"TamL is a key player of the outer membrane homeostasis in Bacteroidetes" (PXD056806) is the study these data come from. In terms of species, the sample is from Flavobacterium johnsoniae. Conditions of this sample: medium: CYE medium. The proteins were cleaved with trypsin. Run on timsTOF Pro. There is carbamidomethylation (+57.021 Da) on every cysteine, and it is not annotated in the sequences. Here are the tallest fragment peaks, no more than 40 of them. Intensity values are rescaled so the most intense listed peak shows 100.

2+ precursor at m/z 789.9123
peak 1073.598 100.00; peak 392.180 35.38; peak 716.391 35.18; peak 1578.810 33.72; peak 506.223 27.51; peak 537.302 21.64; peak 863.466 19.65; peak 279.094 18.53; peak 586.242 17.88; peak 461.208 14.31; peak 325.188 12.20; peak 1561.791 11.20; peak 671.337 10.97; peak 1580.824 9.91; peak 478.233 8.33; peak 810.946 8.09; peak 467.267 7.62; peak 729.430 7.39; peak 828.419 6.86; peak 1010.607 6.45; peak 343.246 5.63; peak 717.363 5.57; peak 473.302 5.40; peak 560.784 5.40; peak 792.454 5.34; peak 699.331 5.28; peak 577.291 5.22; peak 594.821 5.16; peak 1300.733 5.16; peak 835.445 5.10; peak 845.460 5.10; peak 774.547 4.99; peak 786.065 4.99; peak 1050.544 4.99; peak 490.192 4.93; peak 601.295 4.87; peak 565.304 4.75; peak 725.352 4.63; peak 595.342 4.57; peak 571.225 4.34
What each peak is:
mz,ion
473.30,y4
716.39,y6
863.47,y7
1073.60,y9
537.30,y9(2+)
1300.73,y11
279.09,b2
392.18,b3
506.22,b4
845.46,y7-H2O
586.24,b5-NH3
699.33,b6-NH3
1578.81,p
325.19,LNP internal
601.30,PLFQD internal
Suggested sequence: YDLNPLFQDNLVK
Est. probability: 99%
Mods: none
Matched intensity: 68%
Bonds covered: 6 of 12
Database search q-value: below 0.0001
Protein's organism: Flavobacterium johnsoniae
Order not shown by the fragments: Y1-D2, P5-L6, Q8-D9, N10-K13